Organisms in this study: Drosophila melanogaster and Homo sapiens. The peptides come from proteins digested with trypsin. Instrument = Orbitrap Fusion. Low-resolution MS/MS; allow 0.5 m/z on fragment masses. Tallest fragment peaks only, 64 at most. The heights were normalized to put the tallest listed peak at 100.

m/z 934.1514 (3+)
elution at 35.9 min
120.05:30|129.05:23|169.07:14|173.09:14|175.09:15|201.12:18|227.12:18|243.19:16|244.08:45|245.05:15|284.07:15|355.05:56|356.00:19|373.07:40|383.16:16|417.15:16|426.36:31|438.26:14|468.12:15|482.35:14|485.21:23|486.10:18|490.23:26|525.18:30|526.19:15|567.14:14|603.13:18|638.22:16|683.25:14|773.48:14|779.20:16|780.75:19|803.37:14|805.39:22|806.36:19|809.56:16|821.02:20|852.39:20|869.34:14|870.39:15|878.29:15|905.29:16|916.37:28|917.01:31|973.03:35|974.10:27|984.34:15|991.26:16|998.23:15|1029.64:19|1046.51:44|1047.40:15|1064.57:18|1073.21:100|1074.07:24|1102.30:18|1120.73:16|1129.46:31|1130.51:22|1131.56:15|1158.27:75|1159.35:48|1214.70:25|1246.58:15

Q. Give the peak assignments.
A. 175.09 = y1, 417.15 = y3, 809.56 = y13^2, 916.37 = y15^2, 973.03 = y16^2, 1029.64 = y17^2, 1073.21 = y18^2, 1129.46 = y19^2, 1158.27 = y20^2, 1214.70 = y21^2, 373.07 = b3, 227.12 = b2-18, 355.05 = b3-18, 468.12 = b4-18, 525.18 = b5-18, 638.22 = b6-18, 356.00 = b3-18+i

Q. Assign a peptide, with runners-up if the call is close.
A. EDQLGISLLTLAQLENMEQEKLER
Estimated confidence: very strong, 99%